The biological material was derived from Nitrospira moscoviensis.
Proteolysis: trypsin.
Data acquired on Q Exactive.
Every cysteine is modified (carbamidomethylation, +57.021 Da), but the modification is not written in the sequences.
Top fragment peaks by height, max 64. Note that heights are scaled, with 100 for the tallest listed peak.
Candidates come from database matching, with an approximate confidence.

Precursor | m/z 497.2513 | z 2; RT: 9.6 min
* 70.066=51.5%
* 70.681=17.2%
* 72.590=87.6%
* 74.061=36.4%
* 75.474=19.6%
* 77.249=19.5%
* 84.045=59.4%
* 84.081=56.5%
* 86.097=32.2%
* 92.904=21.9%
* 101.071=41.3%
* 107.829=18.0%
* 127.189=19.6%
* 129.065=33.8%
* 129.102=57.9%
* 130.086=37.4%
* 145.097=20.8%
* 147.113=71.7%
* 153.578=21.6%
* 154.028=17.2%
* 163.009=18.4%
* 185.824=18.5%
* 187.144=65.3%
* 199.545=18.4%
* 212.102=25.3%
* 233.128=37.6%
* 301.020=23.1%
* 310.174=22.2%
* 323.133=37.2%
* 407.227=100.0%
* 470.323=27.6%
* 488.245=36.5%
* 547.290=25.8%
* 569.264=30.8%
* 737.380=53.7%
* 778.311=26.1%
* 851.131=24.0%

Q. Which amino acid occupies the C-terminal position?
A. Residue: lysine (K).

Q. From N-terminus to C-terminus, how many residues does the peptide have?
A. Length: 9 residues.

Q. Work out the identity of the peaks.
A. 147.113 y1; 310.174 y2; 407.227 y3; 737.380 y7; 129.102 y1-18; 130.086 y1-17; 547.290 y5-18; 569.264 b6-18; 101.071 a1; 488.245 prec-18^2+; 70.066 imm P; 74.061 imm T; 84.045 imm Q-17; 84.081 imm K-17

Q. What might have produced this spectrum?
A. QQTAGTPYK
How sure: confident, 99%
Other candidates: none

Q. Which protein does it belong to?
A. Uncharacterized protein (NITMOv2_0303, A0A0K2G6Z0), residues 56 to 64.

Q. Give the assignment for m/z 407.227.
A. The ion observed at m/z 407.227 is y3. It represents the last 3 residues (PYK), charge 1+.

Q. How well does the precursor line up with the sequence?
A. The deviation from the calculated m/z of 497.2536 is -4.7 ppm.

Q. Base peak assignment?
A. That peak, m/z 407.227, is y3: the last 3 residues (PYK), charge 1+.